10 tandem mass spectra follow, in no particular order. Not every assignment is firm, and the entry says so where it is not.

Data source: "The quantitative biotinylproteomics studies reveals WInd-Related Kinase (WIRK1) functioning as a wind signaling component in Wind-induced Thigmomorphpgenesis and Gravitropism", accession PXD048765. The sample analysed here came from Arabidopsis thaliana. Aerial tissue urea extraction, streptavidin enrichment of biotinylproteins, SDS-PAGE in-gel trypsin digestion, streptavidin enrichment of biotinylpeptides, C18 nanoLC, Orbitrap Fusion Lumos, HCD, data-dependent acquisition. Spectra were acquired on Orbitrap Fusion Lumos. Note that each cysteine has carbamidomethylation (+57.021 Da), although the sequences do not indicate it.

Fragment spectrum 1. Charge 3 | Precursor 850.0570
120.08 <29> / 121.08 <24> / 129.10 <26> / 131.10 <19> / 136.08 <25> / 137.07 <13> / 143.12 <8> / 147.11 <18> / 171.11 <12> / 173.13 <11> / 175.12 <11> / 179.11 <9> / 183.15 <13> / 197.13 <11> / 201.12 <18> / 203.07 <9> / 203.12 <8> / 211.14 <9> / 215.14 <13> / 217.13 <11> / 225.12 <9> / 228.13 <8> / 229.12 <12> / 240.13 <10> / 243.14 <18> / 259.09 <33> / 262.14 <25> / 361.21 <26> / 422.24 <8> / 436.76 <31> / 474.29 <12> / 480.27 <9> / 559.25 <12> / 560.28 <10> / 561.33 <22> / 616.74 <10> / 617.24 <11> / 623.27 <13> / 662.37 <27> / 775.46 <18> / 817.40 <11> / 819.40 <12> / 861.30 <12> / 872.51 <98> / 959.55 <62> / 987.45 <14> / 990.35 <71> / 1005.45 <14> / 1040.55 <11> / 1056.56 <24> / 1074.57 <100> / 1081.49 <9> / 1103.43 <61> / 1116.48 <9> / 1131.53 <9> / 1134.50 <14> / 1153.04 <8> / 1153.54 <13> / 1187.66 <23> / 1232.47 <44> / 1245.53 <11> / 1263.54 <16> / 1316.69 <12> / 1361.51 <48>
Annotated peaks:
ion	m/z
y1	147.11
y2	262.14
y3	361.21
y4	474.29
y5	561.33
y6	662.37
y7	775.46
y8	872.51
y8(2+)	436.76
y9	959.55
y9(2+)	480.27
y10	1074.57
y11	1187.66
y12	1316.69
b7	861.30
b8	990.35
b9	1103.43
b10	1232.47
b10(2+)	616.74
b11	1361.51
y1-18	129.10
y10-18	1056.56
b9-98	1005.45
b10-98	1134.50
b11-98	1263.54
precursor-98(3+)	817.40
int. SI-28	173.13
int. PL-28	183.15
int. LT-18	197.13
int. SI	201.12
int. DS	203.07
int. PL	211.14
int. LT	215.14
int. EL-18	225.12
int. LD	229.12
int. EL	243.14
int. EE	259.09
Imm-Y	136.08
b10(2+) isotope	617.24
Top hit: KGYTS(ph)DEELEELDSPLTSIVDK (low); else KGYT(ph)SDEELEELDSPLTSIVDK (very low); else KGY(ph)TSDEELEELDSPLTSIVDK (very low)
The doubt is over which residue is modified.

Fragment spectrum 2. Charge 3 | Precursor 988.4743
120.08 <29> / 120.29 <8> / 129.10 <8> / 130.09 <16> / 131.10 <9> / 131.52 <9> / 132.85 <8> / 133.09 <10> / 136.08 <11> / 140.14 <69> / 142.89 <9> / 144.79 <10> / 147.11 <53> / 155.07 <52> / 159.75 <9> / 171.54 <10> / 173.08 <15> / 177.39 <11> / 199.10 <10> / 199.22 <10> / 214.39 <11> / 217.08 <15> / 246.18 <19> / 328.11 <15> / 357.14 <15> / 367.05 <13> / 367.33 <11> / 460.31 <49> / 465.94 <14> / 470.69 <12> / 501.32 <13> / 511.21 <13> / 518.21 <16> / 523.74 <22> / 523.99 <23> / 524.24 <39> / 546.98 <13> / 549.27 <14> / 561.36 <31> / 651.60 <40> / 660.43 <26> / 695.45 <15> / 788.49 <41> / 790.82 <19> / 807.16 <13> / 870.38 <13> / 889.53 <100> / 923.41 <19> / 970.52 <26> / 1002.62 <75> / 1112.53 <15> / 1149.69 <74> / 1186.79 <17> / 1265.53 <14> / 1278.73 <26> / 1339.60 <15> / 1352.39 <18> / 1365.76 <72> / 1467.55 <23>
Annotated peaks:
ion	m/z
y1	147.11
y2	246.18
y4	460.31
y5	561.36
y6	660.43
y7	788.49
y8	889.53
y9	1002.62
y10	1149.69
y11	1278.73
y12	1365.76
b2	217.08
y1-18	129.10
y1-17	130.09
b4-18	357.14
b9-98	870.38
b14-18	1467.55
Imm-F	120.08
Top hit: ESSASS(ph)PELATEESISEFLTQVTTLVK (low); else ESS(ph)ASSPELATEESISEFLTQVTTLVK (very low); else ESSAS(ph)SPELATEESISEFLTQVTTLVK (very low); else ES(ph)SASSPELATEESISEFLTQVTTLVK (very low)
The doubt is over which residue is modified.

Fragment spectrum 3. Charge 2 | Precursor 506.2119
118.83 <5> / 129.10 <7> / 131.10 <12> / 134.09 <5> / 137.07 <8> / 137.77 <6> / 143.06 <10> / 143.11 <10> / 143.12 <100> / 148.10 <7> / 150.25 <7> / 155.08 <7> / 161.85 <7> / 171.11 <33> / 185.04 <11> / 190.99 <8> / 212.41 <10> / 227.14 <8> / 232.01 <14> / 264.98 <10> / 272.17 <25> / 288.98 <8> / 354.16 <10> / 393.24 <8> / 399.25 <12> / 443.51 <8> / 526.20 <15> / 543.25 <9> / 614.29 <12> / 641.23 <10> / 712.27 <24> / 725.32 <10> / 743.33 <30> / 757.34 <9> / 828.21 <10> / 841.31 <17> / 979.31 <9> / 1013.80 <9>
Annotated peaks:
ion	m/z
y2	272.17
y4	526.20
y5	641.23
y6	712.27
y7	841.31
b2	171.11
y5-98	543.25
y6-98	614.29
y7-98	743.33
a2	143.12
Top hit: GIEADSS(ph)PR (fairly high); else GIEADS(ph)SPR (very low)
The doubt is over which residue is modified.
Modifications: phosphorylation on S7
Explained intensity: 53%

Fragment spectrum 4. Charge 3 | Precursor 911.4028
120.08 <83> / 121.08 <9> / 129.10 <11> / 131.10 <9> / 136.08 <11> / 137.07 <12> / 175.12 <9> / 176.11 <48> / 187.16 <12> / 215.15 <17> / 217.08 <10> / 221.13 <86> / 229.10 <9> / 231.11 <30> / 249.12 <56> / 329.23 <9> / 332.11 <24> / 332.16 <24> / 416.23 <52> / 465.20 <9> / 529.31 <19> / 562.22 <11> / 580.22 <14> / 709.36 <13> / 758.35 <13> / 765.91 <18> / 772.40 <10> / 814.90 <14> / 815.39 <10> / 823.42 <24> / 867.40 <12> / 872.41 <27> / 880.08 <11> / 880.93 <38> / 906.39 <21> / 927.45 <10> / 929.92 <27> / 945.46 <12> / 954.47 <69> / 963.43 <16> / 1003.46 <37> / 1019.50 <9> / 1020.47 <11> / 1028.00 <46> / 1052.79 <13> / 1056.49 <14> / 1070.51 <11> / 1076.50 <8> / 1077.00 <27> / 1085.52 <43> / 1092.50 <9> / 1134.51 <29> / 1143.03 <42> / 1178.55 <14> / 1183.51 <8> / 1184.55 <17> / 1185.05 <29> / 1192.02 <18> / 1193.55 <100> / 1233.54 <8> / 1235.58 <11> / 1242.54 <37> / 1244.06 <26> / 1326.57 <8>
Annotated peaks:
ion	m/z
y1	175.12
y4	416.23
y5	529.31
y13(2+)	758.35
y14(2+)	814.90
y15(2+)	872.41
y16(2+)	929.92
y17(2+)	1003.46
y18(2+)	1077.00
y19(2+)	1134.51
y20(2+)	1192.02
y21(2+)	1242.54
b2	249.12
b4	465.20
b5	580.22
b14(2+)	867.40
y8-98	772.40
y13-98(2+)	709.36
y14-98(2+)	765.91
y15-98(2+)	823.42
y16-98(2+)	880.93
y17-98(2+)	954.47
y18-98(2+)	1028.00
y19-98(2+)	1085.52
y20-98(2+)	1143.03
y20-17(2+)	1183.51
y21-98(2+)	1193.55
y21-18(2+)	1233.54
y22-98(2+)	1244.06
b2-18	231.11
b3-18	332.16
b5-18	562.22
a2	221.13
int. TD	217.08
int. TDD	332.11
Imm-F	120.08
y14(2+) isotope	815.39
Top hit: FTTDDFFDDIFRVNES(ph)SSLPGSR (low); else FTTDDFFDDIFRVNESS(ph)SLPGSR (low); else FTTDDFFDDIFRVNESSS(ph)LPGSR (very low)
The doubt is over which residue is modified.

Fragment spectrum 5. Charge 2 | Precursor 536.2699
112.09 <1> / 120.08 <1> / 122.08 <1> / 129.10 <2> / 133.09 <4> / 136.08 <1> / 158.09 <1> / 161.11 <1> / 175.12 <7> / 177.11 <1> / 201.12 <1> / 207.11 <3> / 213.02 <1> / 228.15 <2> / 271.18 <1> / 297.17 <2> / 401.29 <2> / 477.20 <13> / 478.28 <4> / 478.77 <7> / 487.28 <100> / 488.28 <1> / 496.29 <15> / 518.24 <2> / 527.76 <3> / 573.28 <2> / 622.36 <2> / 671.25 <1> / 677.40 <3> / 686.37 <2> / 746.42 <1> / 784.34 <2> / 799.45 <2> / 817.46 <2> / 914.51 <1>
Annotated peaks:
ion	m/z
y1	175.12
y3	401.29
y5	677.40
b2	228.15
b5	671.25
b6	784.34
y1-17	158.09
y2-17	271.18
y6-98	746.42
y7-98	817.46
b3-98	297.17
b5-98	573.28
b6-98	686.37
b7-98	799.45
precursor-98(2+)	487.28
precursor-17(2+)	527.76
Imm-R-17	112.09
Imm-F	120.08
Top hit: RAS(ph)FELLR (high)
Modifications: phosphorylation on S3
Explained intensity: 69%

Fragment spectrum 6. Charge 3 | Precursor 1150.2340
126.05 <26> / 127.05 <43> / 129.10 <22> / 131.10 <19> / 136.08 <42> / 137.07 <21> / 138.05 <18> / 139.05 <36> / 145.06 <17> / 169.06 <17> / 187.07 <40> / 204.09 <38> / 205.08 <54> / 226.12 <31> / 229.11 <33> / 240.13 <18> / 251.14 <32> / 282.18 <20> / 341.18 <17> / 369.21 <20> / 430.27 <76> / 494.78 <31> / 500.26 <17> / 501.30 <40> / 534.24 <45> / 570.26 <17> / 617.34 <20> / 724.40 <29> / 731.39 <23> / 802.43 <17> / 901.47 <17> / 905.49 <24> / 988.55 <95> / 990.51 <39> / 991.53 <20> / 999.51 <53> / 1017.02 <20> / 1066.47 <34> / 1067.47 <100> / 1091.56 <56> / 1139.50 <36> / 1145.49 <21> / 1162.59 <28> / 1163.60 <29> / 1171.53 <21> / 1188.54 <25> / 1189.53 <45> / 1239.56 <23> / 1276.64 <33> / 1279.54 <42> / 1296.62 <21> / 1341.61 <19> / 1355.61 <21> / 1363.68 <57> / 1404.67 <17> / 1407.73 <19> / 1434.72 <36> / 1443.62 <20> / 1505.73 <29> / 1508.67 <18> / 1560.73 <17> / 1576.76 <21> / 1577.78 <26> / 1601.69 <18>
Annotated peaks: nothing assigned
Top hit: unknown

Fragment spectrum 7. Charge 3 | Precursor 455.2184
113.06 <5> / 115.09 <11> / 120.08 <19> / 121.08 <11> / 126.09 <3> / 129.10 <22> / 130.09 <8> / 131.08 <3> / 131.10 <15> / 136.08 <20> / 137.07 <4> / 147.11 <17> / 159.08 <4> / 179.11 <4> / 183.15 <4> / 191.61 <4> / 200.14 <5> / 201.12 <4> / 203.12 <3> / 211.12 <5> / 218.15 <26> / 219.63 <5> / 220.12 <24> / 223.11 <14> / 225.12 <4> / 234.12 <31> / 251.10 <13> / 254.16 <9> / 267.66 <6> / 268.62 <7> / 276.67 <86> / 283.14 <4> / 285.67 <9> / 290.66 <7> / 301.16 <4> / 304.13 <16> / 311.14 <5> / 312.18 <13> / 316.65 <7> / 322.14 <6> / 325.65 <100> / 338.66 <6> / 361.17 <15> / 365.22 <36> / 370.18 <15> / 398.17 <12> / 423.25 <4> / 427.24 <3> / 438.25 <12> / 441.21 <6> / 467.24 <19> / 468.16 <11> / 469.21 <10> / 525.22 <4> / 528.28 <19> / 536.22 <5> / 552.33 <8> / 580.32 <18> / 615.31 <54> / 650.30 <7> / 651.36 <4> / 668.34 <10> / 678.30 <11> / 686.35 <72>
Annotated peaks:
ion	m/z
y1	147.11
y2	218.15
y3	365.22
y4	528.28
y5	615.31
y6	686.35
b3	301.16
b4	468.16
b6	678.30
y1-18	129.10
y1-17	130.09
y2-18	200.14
y2-17	201.12
y6-18	668.34
b4-98	370.18
b5-98	467.24
b5-98(2+)	234.12
b6-98	580.32
b6-98(2+)	290.66
b7-98	651.36
a6	650.30
int. AS-28	131.08
int. AS	159.08
int. SY-28	223.11
int. SY	251.10
int. YF-28	283.14
int. ASY-18	304.13
int. YF	311.14
int. ASY	322.14
int. SYF	398.17
int. ASYF	469.21
Imm-F	120.08
Imm-Y	136.08
Top hit: GSRS(ph)PLASYFAK (fairly high); else GS(ph)RSPLASYFAK (very low)
The doubt is over which residue is modified.
Modifications: phosphorylation on S4
Explained intensity: 57%

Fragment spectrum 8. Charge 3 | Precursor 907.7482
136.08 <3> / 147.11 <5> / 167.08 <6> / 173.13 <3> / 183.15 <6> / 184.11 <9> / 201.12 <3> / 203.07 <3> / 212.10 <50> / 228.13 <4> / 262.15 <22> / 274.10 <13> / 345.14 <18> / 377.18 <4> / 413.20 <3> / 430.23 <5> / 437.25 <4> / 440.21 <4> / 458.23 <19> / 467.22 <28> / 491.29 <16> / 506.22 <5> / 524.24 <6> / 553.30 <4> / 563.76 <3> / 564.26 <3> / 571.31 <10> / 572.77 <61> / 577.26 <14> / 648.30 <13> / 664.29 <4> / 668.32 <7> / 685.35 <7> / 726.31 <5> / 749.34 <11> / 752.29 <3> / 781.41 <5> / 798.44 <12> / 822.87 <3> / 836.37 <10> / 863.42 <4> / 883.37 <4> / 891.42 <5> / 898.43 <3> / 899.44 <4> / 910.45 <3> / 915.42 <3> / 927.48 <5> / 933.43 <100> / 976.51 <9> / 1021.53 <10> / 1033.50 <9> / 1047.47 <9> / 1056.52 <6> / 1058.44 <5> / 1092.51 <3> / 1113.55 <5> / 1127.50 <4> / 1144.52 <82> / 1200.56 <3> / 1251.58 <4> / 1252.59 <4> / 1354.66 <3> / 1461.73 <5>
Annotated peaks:
ion	m/z
y2	262.15
y3	377.18
y4	506.22
y5	577.26
y6	648.30
y7	749.34
y8	836.37
y9	933.43
y9(2+)	467.22
y10	1047.47
y10(2+)	524.24
y11	1144.52
y11(2+)	572.77
y13	1354.66
b2	203.07
b3	274.10
b4	345.14
b5	458.23
b6	571.31
b7	685.35
b8	798.44
b9	927.48
b10	1056.52
b11	1113.55
y9-18	915.42
y11-17	1127.50
y11-18(2+)	563.76
y11-17(2+)	564.26
y24-17(2+)	1251.58
b5-18	440.21
b6-18	553.30
b7-17	668.32
b8-17	781.41
b9-17	910.45
a5	430.23
int. PN-28	184.11
int. PN	212.10
int. LN	228.13
Top hit: SDAALLNLEEGSS(ph)PIPNPSTAAEDSR (fairly high); else SDAALLNLEEGS(ph)SPIPNPSTAAEDSR (very low)
The doubt is over which residue is modified.
Modifications: phosphorylation on S13
Explained intensity: 81%

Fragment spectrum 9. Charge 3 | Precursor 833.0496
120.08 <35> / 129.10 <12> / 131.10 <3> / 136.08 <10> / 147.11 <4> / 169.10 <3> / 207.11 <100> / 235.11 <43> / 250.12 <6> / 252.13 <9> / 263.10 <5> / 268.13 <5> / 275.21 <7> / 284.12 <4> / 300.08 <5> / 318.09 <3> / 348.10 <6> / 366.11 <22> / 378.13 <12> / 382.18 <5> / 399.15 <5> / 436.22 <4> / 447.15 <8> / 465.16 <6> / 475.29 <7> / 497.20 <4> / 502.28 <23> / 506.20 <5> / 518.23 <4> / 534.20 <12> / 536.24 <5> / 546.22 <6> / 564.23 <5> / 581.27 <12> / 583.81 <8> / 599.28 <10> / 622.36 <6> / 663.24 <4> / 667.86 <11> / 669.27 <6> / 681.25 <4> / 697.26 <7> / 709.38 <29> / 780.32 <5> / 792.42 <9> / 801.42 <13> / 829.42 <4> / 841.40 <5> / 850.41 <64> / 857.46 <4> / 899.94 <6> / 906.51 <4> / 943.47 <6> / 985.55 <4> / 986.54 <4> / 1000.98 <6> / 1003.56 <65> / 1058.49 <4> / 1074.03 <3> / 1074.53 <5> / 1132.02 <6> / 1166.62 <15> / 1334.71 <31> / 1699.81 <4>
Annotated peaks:
ion	m/z
y1	147.11
y2	275.21
y4	475.29
y5	622.36
y8	906.51
y9	1003.56
y9(2+)	502.28
y10	1166.62
y10(2+)	583.81
y12	1334.71
y12(2+)	667.86
y15	1699.81
y15(2+)	850.41
y16(2+)	899.94
y17(2+)	943.47
y18(2+)	1000.98
y19(2+)	1058.49
y20(2+)	1132.02
b2	235.11
b3	382.18
b4	497.20
y1-18	129.10
y9-18	985.55
y13-98(2+)	709.38
y15-98(2+)	801.42
y15-18(2+)	841.40
b6-18	681.25
b7-18	780.32
a2	207.11
int. PA	169.10
int. FD	263.10
int. DDS-18	300.08
int. DDS	318.09
int. PST(ph)-18	348.10
int. PST(ph)	366.11
int. FDD	378.13
int. FDDS	465.16
int. PST(ph)PA	534.20
int. PST(ph)PAY	697.26
Imm-F	120.08
Imm-Y	136.08
y9-18 isotope	986.54
Top hit: SFFDDSVPST(ph)PAYPGNLFAEKK (fairly high)
Modifications: phosphorylation on T10
Explained intensity: 83%

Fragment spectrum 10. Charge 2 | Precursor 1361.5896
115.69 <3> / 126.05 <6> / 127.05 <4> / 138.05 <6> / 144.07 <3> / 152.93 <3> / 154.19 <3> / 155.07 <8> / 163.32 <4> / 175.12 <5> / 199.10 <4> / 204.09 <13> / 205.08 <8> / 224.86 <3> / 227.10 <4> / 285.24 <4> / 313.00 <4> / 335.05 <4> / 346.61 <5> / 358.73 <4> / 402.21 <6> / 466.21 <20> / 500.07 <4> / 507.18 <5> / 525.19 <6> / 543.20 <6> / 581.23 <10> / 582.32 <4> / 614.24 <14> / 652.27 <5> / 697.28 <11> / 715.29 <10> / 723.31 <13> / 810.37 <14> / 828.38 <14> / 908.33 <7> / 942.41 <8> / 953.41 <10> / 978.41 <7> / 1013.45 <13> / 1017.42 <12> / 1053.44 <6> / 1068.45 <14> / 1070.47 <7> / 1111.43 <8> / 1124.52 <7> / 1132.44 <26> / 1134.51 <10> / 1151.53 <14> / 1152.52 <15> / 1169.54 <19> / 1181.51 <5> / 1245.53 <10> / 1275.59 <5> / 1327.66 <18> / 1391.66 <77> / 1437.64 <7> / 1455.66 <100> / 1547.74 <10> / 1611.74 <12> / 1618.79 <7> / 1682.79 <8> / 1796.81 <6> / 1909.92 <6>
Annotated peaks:
ion	m/z
y1	175.12
y4	466.21
y5	581.23
y6	652.27
y7	723.31
y9	1017.42
y10	1132.44
y11	1245.53
y13	1455.66
y15	1611.74
y16	1682.79
y18	1909.92
b11	1111.43
y4-64	402.21
y9-64	953.41
y10-64	1068.45
y11-64	1181.51
y13-64	1391.66
y13-18	1437.64
y15-64	1547.74
y16-64	1618.79
b6-98	543.20
b7-98	614.24
b8-98	715.29
b9-98	828.38
b9-18	908.33
b10-98	942.41
b11-98	1013.45
b12-98	1070.47
b13-98	1169.54
Top hit: GAES(ph)TDATLNAGVPLIDFM(ox)AADSGM(ox)R (low); else GAEST(ph)DATLNAGVPLIDFM(ox)AADSGM(ox)R (low); else GAESTDAT(ph)LNAGVPLIDFM(ox)AADSGM(ox)R (very low)
The doubt is over which residue is modified.